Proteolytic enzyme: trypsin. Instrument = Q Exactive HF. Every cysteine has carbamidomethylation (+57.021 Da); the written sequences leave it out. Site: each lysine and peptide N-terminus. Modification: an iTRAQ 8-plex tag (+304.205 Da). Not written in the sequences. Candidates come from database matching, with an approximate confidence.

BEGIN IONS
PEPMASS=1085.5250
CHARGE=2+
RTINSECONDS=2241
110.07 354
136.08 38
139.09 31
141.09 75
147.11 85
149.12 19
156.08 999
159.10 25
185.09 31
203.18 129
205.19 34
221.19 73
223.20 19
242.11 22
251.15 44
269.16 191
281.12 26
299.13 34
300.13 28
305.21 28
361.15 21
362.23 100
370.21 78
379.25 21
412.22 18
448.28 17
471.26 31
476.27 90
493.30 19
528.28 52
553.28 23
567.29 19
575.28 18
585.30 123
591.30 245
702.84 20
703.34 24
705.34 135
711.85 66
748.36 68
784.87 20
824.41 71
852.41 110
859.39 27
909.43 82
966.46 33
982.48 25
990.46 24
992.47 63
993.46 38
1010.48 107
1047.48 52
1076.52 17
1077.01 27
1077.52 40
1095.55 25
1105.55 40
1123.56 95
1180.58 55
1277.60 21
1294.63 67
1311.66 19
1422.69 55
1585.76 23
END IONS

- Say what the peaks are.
  156.08,y1 +H
269.16,y2 +L
370.21,y3 +T
471.26,y4 +T
528.28,y5 +G
585.30,y6 +G
748.36,y7 +Y
990.46,y9 +NQ
1047.48,y10 +G
476.27,b2 +GN
591.30,b3 +D
705.34,b4 +N
852.41,b5 +F
909.43,b6 +G
1010.48,b7 +T
1123.56,b8 +L
1180.58,b9 +G
1294.63,b10 +N
1422.69,b11 +Q
1585.76,b12 +Y
251.15,y2-18
567.29,y6-18
859.39,y8-17
992.47,b7-18
993.46,b7-17
1105.55,b8-18
1277.60,b10-17
448.28,a2
824.41,a5
982.48,a7
1076.52,parent-18^2
1077.01,parent-17^2
300.13,int(GNQ)
110.07,Imm-H
136.08,Imm-Y
1077.52,parent-17^2 isotope

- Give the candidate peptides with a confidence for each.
  GNDNFGTLGNQYGGTTLH
How sure: firm, 99%
Next best: none in contention